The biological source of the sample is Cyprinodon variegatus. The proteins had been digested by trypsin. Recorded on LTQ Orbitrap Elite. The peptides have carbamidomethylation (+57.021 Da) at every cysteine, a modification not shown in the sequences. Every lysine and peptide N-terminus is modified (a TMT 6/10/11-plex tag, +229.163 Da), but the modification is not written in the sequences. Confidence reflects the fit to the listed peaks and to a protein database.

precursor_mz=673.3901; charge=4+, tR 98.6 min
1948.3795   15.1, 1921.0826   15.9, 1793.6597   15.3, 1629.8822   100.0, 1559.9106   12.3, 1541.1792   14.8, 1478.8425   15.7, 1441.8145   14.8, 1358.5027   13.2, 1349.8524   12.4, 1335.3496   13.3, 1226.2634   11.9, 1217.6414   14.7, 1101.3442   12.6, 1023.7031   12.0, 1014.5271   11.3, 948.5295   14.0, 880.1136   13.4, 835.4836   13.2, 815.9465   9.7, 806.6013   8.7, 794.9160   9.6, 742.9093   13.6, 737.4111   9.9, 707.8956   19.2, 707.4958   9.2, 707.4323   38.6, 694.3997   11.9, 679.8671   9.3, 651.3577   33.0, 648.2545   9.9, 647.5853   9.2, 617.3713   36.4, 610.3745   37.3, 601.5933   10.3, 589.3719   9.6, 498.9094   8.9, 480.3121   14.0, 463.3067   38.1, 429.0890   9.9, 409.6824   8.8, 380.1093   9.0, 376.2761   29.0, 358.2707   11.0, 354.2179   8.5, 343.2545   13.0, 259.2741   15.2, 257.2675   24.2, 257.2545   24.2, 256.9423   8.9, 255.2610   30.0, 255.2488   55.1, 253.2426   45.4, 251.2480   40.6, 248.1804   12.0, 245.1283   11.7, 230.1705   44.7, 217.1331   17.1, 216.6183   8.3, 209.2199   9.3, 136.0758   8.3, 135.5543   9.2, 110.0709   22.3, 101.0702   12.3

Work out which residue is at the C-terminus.
Residue: lysine (K).

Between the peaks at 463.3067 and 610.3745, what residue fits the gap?
The spacing comes out at 147.0678. That corresponds to phenylalanine (F), residue mass 147.0684.

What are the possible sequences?
LHHPPHPQQLSAGIIGAPFSK
Confidence: 99%

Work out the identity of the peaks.
376.28 [y1] | 463.31 [y2] | 610.37 [y3] | 707.43 [y4] | 354.22 [y4^2+] | 835.48 [y6] | 343.25 [b1] | 480.31 [b2] | 617.37 [b3] | 948.53 [b6] | 651.36 [b9^2+] | 707.90 [b10^2+] | 1629.88 [b13] | 694.40 [b18^3+] | 742.91 [b11-NH3^2+] | 589.37 [a3] | 101.07 [imm(Q)] | 110.07 [imm(H)] | 230.17 [intact tag]

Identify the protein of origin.
Arginase (A0A3Q2DDG9), residues 30 to 50.